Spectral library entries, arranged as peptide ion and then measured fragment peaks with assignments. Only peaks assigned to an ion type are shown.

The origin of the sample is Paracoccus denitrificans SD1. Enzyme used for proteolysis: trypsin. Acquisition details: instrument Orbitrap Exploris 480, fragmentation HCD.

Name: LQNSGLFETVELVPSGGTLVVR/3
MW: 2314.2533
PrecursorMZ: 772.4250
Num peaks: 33
175.119 29 y1
185.092 24 int PS
201.123 18 int TV
229.118 24 int VE
242.150 43 b2
330.167 25 int ETV
443.261 211 y9++
459.211 15 int ETVE
492.794 16 y10++
596.307 18 b6-NH3
613.332 36 b6
644.412 16 y6
701.431 71 y7
743.371 17 b7-NH3
760.402 22 b7
788.461 109 y8
867.503 27 y9-H2O
868.493 23 y9-NH3
872.414 19 b8-NH3
885.514 999 y9
889.441 38 b8
972.477 45 b9-H2O
984.583 58 y10
990.490 38 b9
1071.546 23 b10-H2O
1072.543 25 b10-H2O M+1
1089.558 25 b10
1097.667 23 y11
1200.589 29 b11-H2O
1201.584 37 b11-NH3
1218.600 100 b11
1226.714 27 y12
1331.684 23 b12
Confidence in the match: 0.99

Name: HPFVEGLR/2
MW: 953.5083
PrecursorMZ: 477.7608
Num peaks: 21
70.066 243 imm. P
72.082 33 imm. V
86.097 70 imm. L/I
110.072 999 imm. H
112.087 11 imm. R-NH3
158.092 35 y1-NH3
175.119 121 y1
217.133 110 int PF-CO
235.119 281 b2
245.128 92 int PF
344.196 12 int PFV
345.224 83 y3
364.177 112 b3-H2O
409.231 232 y7++
468.756 809 precursor-H2O++
474.267 69 y4
573.335 222 y5
649.308 17 b6-H2O
720.404 314 y6
762.387 19 b7-H2O
817.455 528 y7
Confidence in the match: 0.99

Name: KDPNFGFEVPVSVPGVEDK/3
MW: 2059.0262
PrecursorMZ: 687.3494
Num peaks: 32
169.133 296 int VP-CO
197.129 178 int VP
212.102 36 int PN
244.129 43 b2
262.140 57 y2
266.150 156 int PVS-H2O
277.118 39 int FE
284.160 107 int PVS
322.666 102 y6++
330.162 38 b6++
373.171 39 y3-H2O
391.182 46 y3
498.219 119 int PGVED
513.777 249 y10++
547.272 47 y5
602.292 46 b5
626.312 66 y6-H2O
644.324 999 y6
659.316 144 b6
692.303 64 int PNFGFE
743.391 91 y7
806.384 121 b7
830.424 415 y8
907.424 34 a8
917.413 36 b8-H2O
918.404 42 b8-NH3
929.492 135 y9
935.425 460 b8
1006.504 48 a9
1017.468 41 b9-NH3
1026.546 473 y10
1034.493 365 b9
Confidence in the match: 0.99

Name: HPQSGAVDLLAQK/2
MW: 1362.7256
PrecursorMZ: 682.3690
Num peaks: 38
101.071 92 imm. Q
110.072 356 imm. H
129.102 164 y1-H2O
130.086 87 y1-NH3
147.113 217 y1
198.124 48 int PQ-CO
200.103 49 int AQ
226.118 169 int PQ
235.119 614 b2
257.161 111 y2-H2O
258.144 218 y2-NH3
275.172 157 y2
345.167 199 b3-H2O
346.208 237 y3
444.220 59 b9-H2O++
453.226 75 b9++
459.290 59 y4
572.375 120 y5
604.836 46 y12-H2O++
605.328 99 y12-NH3++
613.840 449 y12++
673.364 999 precursor-H2O++
687.406 56 y6
774.352 127 b8-H2O
792.364 134 b8
887.434 118 b9-H2O
905.444 188 b9
914.524 73 y9
1000.519 101 b10-H2O
1001.557 254 y10
1018.536 104 b10
1071.559 120 b11-H2O
1089.571 125 b11
1112.596 98 y11-NH3
1129.624 144 y11
1199.621 49 b12-H2O
1217.621 48 b12
1226.676 141 y12
Confidence in the match: 0.99

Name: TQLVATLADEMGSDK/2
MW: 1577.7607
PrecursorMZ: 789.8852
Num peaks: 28
129.102 45 y1-H2O
171.112 27 int VA
185.165 51 int LV-CO
187.144 27 int TL-CO
202.119 48 a2
212.103 42 b2-H2O
213.087 28 b2-NH3
213.160 46 int LV
215.139 51 int TL
230.113 999 b2
242.150 35 int QL
325.187 36 b3-H2O
326.171 26 b3-NH3
343.197 531 b3
406.194 85 y4
442.264 77 b4
537.232 98 y5
596.339 27 b6-H2O
666.274 93 y6
781.301 100 y7
852.340 245 y8
965.422 157 y9
1066.472 295 y10
1119.498 47 y11-H2O
1137.508 603 y11
1236.578 323 y12
1331.653 32 y13-H2O
1349.662 280 y13
Confidence in the match: 0.99